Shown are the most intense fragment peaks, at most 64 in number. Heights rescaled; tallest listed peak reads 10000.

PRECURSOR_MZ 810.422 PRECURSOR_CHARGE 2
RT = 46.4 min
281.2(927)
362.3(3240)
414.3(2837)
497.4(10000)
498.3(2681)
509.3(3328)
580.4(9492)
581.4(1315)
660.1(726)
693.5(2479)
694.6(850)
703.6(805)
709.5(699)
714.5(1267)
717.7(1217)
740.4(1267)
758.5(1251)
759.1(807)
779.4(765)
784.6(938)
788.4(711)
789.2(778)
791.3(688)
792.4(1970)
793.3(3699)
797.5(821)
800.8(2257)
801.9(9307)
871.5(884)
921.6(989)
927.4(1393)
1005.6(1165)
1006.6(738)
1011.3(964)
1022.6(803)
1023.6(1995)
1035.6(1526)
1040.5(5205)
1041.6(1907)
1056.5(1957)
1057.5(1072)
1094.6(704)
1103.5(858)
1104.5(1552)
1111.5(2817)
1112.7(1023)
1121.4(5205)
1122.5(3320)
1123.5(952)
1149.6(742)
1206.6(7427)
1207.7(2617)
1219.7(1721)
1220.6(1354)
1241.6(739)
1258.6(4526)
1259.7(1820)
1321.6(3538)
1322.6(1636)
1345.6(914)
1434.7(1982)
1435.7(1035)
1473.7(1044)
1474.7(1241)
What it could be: {"GKLDGNNDLIAFSQK": 0.99}
Elemental formula: C70H114N20O24
Calculated monoisotopic mass: 1618.8315 Da
Cleavages seen: 12 of 14
Precursor neutral mass: 1618.829 Da
Residues the ladder does not order: G1-K2, D8-L9
Assigned peaks: 362.3 is y3 | 509.3 is y4 | 580.4 is y5 | 693.5 is y6 | 921.6 is y8 | 1035.6 is y9 | 1149.6 is y10 | 1206.6 is y11 | 1321.6 is y12 | 1434.7 is y13 | 414.3 is b4 | 927.4 is b9 | 1040.5 is b10 | 1111.5 is b11 | 1258.6 is b12 | 1345.6 is b13 | 1473.7 is b14 | 788.4 is y7-18 | 281.2 is b3-18 | 1023.6 is b10-17 | 1094.6 is b11-17 | 1241.6 is b12-17 | 581.4 is y5 iso1 | 694.6 is y6 iso1 | 1041.6 is b10 iso1 | 1112.7 is b11 iso1 | 1207.7 is y11 iso1 | 1259.7 is b12 iso1 | 1322.6 is y12 iso1 | 1435.7 is y13 iso1

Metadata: The sample under study is from Magallana gigas. Sample conditions: material: gill mitochondria. Proteolytic enzyme: trypsin. Fragmentation used: CID. MS2 resolution: low (0.5 m/z tolerance).